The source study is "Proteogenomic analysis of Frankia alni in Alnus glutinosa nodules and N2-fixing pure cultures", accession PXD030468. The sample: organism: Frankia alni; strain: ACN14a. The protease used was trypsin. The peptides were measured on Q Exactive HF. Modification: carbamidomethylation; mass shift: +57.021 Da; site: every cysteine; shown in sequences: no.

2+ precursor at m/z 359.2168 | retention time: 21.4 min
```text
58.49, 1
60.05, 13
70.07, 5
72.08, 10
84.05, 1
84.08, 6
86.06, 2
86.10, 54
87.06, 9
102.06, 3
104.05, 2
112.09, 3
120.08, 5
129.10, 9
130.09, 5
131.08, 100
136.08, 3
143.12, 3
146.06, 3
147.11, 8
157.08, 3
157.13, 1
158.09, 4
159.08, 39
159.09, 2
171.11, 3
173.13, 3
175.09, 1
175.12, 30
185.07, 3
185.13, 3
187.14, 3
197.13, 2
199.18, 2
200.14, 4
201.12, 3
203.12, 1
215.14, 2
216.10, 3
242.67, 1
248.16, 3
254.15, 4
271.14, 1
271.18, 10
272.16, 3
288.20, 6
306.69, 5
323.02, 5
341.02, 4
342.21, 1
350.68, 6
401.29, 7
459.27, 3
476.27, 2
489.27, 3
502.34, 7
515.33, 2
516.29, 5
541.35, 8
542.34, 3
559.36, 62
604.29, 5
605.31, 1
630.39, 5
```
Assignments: 175.12: y1 +R, 288.20: y2 +I, 401.29: y3 +L, 559.36: y5 +SA, 630.39: y6 +A, 159.08: b2 +SA, 158.09: y1-NH3, 271.18: y2-NH3, 541.35: y5-H2O, 306.69: y6-H2O(2+), 60.05: a1, 131.08: a2, 157.13: internal AL-CO, 185.13: internal AL, 254.15: internal SAL-H2O, 272.16: internal SAL, 86.10: L/I immonium, 112.09: R-NH3 immonium
Possible peptides:
- SASALIR [45%]